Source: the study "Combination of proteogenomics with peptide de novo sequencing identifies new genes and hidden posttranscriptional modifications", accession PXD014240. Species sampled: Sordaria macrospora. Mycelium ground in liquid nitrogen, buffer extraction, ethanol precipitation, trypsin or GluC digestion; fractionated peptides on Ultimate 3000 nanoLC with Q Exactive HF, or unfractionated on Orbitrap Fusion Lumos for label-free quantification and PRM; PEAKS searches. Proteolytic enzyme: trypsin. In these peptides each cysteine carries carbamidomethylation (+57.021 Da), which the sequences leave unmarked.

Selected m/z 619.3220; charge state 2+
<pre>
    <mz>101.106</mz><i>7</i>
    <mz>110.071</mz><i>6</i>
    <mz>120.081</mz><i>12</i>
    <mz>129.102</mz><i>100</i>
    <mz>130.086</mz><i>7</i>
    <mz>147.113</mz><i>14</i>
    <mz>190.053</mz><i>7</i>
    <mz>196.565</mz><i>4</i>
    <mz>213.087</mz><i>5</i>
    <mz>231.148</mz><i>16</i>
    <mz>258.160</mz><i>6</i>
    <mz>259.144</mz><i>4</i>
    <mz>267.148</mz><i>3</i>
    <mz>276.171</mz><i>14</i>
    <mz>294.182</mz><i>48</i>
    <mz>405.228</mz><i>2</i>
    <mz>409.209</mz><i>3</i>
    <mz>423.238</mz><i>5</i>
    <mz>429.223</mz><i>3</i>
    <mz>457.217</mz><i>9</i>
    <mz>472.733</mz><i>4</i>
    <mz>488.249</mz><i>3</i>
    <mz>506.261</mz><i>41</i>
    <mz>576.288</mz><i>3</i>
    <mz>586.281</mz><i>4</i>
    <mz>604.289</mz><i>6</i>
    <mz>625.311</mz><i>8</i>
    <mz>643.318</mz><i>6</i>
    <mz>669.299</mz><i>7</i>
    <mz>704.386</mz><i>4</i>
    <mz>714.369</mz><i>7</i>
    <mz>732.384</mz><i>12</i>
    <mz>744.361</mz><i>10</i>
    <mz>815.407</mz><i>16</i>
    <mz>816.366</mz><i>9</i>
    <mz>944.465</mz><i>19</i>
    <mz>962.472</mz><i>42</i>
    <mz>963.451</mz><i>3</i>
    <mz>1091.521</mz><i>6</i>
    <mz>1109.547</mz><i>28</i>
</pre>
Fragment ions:
147.113: y1
294.182: y2
409.209: y3
506.261: y4
643.318: y5
744.361: y6
815.407: y7
962.472: y8
1109.547: y9
276.171: b2
423.238: b3
732.384: b6
944.465: b8
472.733: b8++
1091.521: b9
129.102: y1-H2O
130.086: y1-NH3
488.249: y4-H2O
625.311: y5-H2O
258.160: b2-H2O
259.144: b2-NH3
405.228: b3-H2O
714.369: b6-H2O
101.106: a1
704.386: a6
213.087: internal-PD
457.217: internal-FATH
110.071: imm(H)
120.081: imm(F)
Rank 1: KFFATHPDFK
Posterior probability: 99%
Mods: none
Chemical formula: C61H84N14O14
Monoisotopic mass: 1236.6291 Da
Matched intensity: 87%
Bond coverage: 9 of 9
Taxon: Sordaria macrospora
Precursor neutral mass: 1236.629 Da